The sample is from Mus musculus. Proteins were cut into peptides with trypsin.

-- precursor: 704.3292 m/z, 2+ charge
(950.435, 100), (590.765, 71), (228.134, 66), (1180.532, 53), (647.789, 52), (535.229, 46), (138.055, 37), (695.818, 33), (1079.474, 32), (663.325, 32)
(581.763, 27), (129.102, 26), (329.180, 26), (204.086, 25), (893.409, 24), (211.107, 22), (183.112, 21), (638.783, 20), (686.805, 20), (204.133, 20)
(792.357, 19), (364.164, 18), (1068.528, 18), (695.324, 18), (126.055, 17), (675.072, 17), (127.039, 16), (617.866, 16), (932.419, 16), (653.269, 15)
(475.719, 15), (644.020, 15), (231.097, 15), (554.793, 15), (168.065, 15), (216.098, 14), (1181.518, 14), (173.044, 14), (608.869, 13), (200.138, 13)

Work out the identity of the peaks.
y1-H2O+ at 129.102, a2+ at 200.138, y2+ at 204.133, b2-NH3+ at 211.107, int. NT at 216.098, b2+ at 228.134, int. TE at 231.097, b3+ at 329.180, y3+ at 364.164, y9++ at 475.719, y5+ at 535.229, y11-H2O++ at 581.763, y11++ at 590.765, y12-H2O++ at 638.783, y12++ at 647.789, y6+ at 663.325, precursor-H2O++ at 695.324, precursor-NH3++ at 695.818, y7+ at 792.357, y8+ at 893.409, y9-H2O+ at 932.419, y9+ at 950.435, y10+ at 1079.474, y11+ at 1180.532

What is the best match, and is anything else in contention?
LNTEGTEKGNC[+57.0215]GK (99%)

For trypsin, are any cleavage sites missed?
The missed-cleavage count is 1, with no cut after K8.

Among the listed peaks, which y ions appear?
y2, y3, y5, y6, y7, y8, y9, y10, y11 and y12.

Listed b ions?
b2 and b3.

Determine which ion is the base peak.
m/z 950.435 is labelled y9+, which refers to the last 9 residues (GTEKGNCGK), charge 1+.